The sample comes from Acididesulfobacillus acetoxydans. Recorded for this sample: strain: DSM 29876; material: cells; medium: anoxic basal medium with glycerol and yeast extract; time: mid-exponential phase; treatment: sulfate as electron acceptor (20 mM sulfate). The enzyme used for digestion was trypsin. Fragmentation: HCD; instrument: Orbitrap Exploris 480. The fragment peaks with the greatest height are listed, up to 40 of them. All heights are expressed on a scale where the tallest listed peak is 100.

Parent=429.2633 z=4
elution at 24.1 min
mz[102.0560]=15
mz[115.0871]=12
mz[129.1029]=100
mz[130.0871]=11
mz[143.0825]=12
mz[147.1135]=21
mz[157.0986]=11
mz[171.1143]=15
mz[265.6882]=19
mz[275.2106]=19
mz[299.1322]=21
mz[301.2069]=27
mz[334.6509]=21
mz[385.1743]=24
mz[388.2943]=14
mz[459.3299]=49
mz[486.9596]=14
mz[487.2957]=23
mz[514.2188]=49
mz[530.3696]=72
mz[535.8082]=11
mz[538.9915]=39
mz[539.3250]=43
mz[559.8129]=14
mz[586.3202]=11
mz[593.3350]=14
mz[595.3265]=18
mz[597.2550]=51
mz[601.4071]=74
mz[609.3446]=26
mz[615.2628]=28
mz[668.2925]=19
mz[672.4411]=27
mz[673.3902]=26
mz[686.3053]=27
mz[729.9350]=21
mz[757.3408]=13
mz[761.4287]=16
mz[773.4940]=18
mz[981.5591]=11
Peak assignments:
| m/z | ion |
|---|---|
| 147.1135 | y1+ |
| 981.5591 | y8+ |
| 559.8129 | y9++ |
| 609.3446 | y10++ |
| 673.3902 | y11++ |
| 729.9350 | y12++ |
| 486.9596 | y12+++ |
| 538.9915 | y14+++ |
| 157.0986 | b2+ |
| 130.0871 | y1-NH3+ |
| 129.1029 | a2+ |
| 487.2957 | y12+++ iso1 |
| 539.3250 | y14+++ iso1 |
Best match: VGVLKVHLYRPFSAK - very high
Calculated mass: 1713.0090 Da
Matched intensity: 34%
Protein match: Pyruvate:ferredoxin oxidoreductase (DEACI_1060, A0A8S0XVN2)
Protein positions: 297-311
Protein's organism: Acididesulfobacillus acetoxydans
Order taken from the database: L8-A14